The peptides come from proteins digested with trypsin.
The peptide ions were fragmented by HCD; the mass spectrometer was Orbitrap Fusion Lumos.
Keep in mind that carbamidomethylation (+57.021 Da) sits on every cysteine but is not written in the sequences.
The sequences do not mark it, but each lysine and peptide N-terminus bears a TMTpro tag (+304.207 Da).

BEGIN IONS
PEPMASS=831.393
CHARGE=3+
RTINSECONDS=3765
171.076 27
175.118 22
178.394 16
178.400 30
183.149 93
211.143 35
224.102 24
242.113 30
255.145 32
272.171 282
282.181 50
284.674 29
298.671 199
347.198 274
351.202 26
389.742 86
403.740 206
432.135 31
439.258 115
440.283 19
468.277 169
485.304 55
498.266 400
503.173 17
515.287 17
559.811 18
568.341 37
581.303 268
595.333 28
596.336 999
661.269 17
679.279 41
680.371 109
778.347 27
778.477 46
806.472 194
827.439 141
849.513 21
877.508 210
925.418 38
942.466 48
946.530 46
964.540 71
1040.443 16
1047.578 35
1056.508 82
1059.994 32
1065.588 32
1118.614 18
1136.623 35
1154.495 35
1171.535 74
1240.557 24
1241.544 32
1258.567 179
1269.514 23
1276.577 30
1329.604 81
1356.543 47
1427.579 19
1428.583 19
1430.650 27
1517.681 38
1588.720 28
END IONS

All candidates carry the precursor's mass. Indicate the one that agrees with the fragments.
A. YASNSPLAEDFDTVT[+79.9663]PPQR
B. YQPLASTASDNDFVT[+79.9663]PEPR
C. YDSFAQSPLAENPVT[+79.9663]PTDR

Option: B; peptide: YQPLASTASDNDFVT[+79.9663]PEPR. A count of matched b and y ions gives 2 for A, 18 for B and 2 for C.

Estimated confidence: 0.99
Peak identities:
mz,ion
596.336,b2
498.266,y4
272.171,y2
581.303,y5-H3PO4
877.508,b5
806.472,b4
1258.567,y11-H3PO4
468.277,b1
827.439,y7-H3PO4
680.371,y6-H3PO4
183.149,internal-PL-CO
1056.508,y9-H3PO4
1329.604,y12-H3PO4
1171.535,y10-H3PO4
964.540,b6
282.181,internal-PLA
942.466,y8-H3PO4
1356.543,y11
946.530,b6-H2O
778.477,a4
679.279,y5
925.418,y7
1517.681,y14-H3PO4
568.341,a2
1136.623,b8
211.143,internal-PL
1047.578,b7-H2O
1154.495,y9
255.145,y2-NH3
1065.588,b7
432.135,internal-SDND
1588.720,y15-H3PO4
778.347,y6
1430.650,y13-H3PO4
1269.514,y10
175.118,y1
849.513,a5
440.283,a1
1428.583,y12 M+1
1427.579,y12
1118.614,b8-H2O
661.269,y5-H2O
1040.443,y8